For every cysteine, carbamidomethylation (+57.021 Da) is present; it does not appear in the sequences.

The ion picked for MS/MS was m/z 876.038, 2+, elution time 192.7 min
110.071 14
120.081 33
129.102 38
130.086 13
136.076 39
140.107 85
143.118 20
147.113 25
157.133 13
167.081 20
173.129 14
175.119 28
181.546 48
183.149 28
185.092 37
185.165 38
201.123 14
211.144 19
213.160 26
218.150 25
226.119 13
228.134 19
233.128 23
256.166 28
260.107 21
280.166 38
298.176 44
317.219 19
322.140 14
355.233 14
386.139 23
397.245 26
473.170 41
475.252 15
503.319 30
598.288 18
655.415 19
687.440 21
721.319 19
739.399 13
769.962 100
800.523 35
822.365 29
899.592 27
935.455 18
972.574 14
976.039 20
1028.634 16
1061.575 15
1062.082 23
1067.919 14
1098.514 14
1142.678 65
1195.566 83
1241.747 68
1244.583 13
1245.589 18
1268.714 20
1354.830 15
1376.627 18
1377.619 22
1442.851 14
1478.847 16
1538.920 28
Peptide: VLPSIVNEVLK[Propionyl]SVVAK 90%
Modifications: propionylation on K11; Theoretical neutral mass: 1750.0604 Da; Share of listed intensity explained: 41%; Bonds covered: 12 of 15; From protein: Prohibitin-2 (PHB2, Q99623); Protein positions: 132-147; Protein's organism: Homo sapiens; Observed mass: 1750.061 Da
Assignments: 129.10 [y1-H2O], 130.09 [y1-NH3], 147.11 [y1], 185.17 [a2], 201.12 [y2-NH3], 213.16 [b2], 218.15 [y2], 280.17 [int(LPS-H2O)], 298.18 [int(LPS)], 317.22 [y3], 397.25 [b4], 503.32 [y5], 687.44 [y6], 769.96 [y14++], 800.52 [y7], 899.59 [y8], 1028.63 [y9], 1142.68 [y10], 1241.75 [y11], 1354.83 [y12], 1538.92 [y14]

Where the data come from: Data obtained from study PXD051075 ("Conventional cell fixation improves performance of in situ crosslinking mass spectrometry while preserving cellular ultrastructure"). The study's record names Escherichia coli and Homo sapiens. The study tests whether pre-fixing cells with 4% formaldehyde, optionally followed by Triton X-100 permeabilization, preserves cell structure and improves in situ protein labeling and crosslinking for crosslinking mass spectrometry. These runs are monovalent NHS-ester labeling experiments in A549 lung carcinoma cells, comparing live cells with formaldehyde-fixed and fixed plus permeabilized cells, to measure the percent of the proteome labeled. Digestion of the proteins employed trypsin. Setup: Orbitrap Eclipse, HCD.